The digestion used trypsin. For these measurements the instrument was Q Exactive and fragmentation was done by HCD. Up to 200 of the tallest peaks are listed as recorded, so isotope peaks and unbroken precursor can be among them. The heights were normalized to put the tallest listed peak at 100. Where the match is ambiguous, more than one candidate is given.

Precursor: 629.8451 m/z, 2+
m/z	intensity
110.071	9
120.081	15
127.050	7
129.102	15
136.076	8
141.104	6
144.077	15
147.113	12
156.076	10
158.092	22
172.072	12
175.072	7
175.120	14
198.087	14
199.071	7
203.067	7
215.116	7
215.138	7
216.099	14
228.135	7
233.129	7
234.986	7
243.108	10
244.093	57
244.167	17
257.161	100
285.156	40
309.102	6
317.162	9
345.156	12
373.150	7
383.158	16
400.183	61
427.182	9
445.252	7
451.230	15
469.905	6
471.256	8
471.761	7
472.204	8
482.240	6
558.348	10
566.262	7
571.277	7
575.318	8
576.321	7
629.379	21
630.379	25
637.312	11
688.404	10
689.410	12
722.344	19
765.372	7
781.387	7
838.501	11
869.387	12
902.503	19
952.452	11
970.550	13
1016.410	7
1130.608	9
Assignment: (cam)-ADLDVIM(ox)IAPK (prob. 0.65); AD(cam)LDVIM(ox)IAPK (prob. 0.20)
The fragments leave the site open.
Precursor neutral mass: 1257.676 Da
Assigned peaks, taking the likeliest candidate:
| m/z | ion |
|---|---|
| 147.11 | y1 |
| 244.17 | y2 |
| 575.32 | y5 |
| 688.40 | y6 |
| 902.50 | y8 |
| 1130.61 | y10 |
| 244.09 | b2 |
| 472.20 | b4 |
| 571.28 | b5 |
| 129.10 | y1-H2O |
| 838.50 | y8-CH4SO |
| 216.10 | a2 |